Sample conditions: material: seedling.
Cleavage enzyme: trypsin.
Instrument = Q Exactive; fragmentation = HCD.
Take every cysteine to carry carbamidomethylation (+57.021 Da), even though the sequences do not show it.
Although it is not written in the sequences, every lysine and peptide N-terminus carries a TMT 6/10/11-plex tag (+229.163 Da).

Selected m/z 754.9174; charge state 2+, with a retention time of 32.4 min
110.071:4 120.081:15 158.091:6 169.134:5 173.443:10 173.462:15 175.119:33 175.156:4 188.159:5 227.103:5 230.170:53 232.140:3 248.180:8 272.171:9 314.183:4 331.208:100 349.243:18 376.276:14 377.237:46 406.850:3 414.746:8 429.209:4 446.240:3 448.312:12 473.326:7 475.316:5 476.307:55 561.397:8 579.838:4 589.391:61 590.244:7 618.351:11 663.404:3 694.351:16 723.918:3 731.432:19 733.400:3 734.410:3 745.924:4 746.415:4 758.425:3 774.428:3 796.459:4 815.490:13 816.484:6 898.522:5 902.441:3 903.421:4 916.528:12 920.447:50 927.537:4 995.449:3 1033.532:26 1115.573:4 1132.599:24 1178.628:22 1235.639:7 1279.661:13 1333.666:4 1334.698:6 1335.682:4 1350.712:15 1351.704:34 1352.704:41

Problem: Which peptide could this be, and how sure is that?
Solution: FVLPETFDGVR
ID confidence: 0.99

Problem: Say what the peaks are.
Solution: immonium F = 120.08; y1-NH3 = 158.09; y1 = 175.12; int(PE) = 227.10; cleaved tag = 230.17; y3-NH3 = 314.18; y3 = 331.21; a1 = 349.24; b1 = 377.24; y4-NH3 = 429.21; y4 = 446.24; a2 = 448.31; b2 = 476.31; a3 = 561.40; b3 = 589.39; int(PETFD) = 590.24; y6 = 694.35; b5 = 815.49; b6-H2O = 898.52; y8-H2O = 902.44; y8-NH3 = 903.42; b6 = 916.53; y8 = 920.45; y9 = 1033.53; y10-NH3 = 1115.57; y10 = 1132.60; b8 = 1178.63

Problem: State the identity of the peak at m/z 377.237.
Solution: m/z 377.237 is b1: the first residue (F), charge 1+.

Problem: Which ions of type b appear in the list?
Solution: b1, b2, b3, b5, b6 and b8.